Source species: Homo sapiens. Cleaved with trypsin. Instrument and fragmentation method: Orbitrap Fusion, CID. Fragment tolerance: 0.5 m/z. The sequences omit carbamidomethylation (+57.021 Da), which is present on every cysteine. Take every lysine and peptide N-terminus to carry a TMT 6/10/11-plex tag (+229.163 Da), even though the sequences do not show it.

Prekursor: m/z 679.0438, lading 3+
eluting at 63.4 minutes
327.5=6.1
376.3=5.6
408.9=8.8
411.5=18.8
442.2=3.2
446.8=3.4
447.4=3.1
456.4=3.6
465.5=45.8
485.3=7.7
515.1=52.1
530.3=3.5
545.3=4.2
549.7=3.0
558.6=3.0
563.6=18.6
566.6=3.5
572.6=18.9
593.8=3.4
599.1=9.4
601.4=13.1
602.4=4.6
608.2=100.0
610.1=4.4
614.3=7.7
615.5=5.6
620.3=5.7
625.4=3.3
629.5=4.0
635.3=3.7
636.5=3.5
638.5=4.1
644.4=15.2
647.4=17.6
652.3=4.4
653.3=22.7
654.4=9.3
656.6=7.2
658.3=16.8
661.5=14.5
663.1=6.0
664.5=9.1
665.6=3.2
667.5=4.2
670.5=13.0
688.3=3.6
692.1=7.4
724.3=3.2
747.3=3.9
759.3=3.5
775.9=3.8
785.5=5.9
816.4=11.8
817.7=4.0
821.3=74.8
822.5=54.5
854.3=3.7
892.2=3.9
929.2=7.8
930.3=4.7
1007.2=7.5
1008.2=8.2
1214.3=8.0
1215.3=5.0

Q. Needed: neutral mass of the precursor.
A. That works out to 2034.110 Da: (m/z − 1.00728) × 3.

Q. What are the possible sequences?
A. QTAASAGLVDAPAPAPAAAR (confidence 0.99)

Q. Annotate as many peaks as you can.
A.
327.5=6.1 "?"
376.3=5.6 "?"
408.9=8.8 "b7²⁺"
411.5=18.8 "y9²⁺"
442.2=3.2 "b2-NH3"
446.8=3.4 "y10²⁺"
447.4=3.1 "?"
456.4=3.6 "?"
465.5=45.8 "b8²⁺"
485.3=7.7 "y5"
515.1=52.1 "b9²⁺"
530.3=3.5 "b3"
545.3=4.2 "?"
549.7=3.0 "?"
558.6=3.0 "?"
563.6=18.6 "?"
566.6=3.5 "?"
572.6=18.9 "b10²⁺"
593.8=3.4 "?"
599.1=9.4 "?"
601.4=13.1 "b4"
602.4=4.6 "b4+i"
608.2=100.0 "b11²⁺"
610.1=4.4 "?"
614.3=7.7 "?"
615.5=5.6 "?"
620.3=5.7 "?"
625.4=3.3 "?"
629.5=4.0 "?"
635.3=3.7 "?"
636.5=3.5 "?"
638.5=4.1 "?"
644.4=15.2 "?"
647.4=17.6 "b12-H2O²⁺"
652.3=4.4 "?"
653.3=22.7 "y7"
654.4=9.3 "y7+i"
656.6=7.2 "?"
658.3=16.8 "?"
661.5=14.5 "?"
663.1=6.0 "?"
664.5=9.1 "?"
665.6=3.2 "?"
667.5=4.2 "?"
670.5=13.0 "b5-H2O"
688.3=3.6 "b5"
692.1=7.4 "?"
724.3=3.2 "y8"
747.3=3.9 "?"
759.3=3.5 "b6"
775.9=3.8 "b15²⁺"
785.5=5.9 "?"
816.4=11.8 "b7"
817.7=4.0 "?"
821.3=74.8 "y9"
822.5=54.5 "?"
854.3=3.7 "?"
892.2=3.9 "?"
929.2=7.8 "?"
930.3=4.7 "?"
1007.2=7.5 "?"
1008.2=8.2 "?"
1214.3=8.0 "?"
1215.3=5.0 "?"

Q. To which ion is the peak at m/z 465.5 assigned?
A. At m/z 465.5: b8²⁺, corresponding to the first 8 residues (QTAASAGL), charge 2+.

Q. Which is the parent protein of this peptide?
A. Synapsin-2 (SYN2, Q92777), residues 92 to 111.

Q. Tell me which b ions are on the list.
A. b3, b4, b5, b6, b7, b8, b9, b10, b11 and b15.